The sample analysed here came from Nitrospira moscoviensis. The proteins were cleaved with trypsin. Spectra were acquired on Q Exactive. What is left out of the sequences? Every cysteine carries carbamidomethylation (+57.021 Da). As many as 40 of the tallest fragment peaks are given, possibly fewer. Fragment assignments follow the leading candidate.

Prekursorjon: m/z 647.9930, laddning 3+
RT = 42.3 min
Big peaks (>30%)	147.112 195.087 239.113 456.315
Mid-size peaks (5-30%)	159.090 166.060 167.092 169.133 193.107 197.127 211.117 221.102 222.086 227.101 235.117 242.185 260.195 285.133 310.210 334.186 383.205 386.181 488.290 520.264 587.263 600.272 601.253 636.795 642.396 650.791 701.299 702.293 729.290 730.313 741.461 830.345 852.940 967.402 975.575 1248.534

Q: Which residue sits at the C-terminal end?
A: The residue is lysine (K).

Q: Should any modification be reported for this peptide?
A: No, nothing to report.

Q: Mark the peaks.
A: y_1 = 147.112, y_2 = 260.195, y_4 = 456.315, y_5 = 642.396, y_6 = 741.461, y_8 = 975.575, y_8 2+ = 488.290, b_2 = 239.113, b_3 = 386.181, b_7 = 830.345, b_8 = 967.402, b_10 2+ = 601.253, b_11 2+ = 650.791, y_2-H2O = 242.185, b_2-H2O = 221.102, a_2 = 211.117, internal PV-CO = 169.133, internal PV = 197.127, internal HP = 235.117, internal HF = 285.133, internal PVL = 310.210, internal PHV = 334.186, internal VWP = 383.205, internal PHVW = 520.264, imm(W) = 159.090

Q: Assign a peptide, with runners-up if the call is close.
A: THFNSDQHPHVWPVLK
Match confidence: confident, 99%

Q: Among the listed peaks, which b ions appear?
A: b2, b3, b7, b8, b10 and b11.

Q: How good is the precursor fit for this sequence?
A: The error is -3.8 ppm, given a calculated m/z of 647.9955.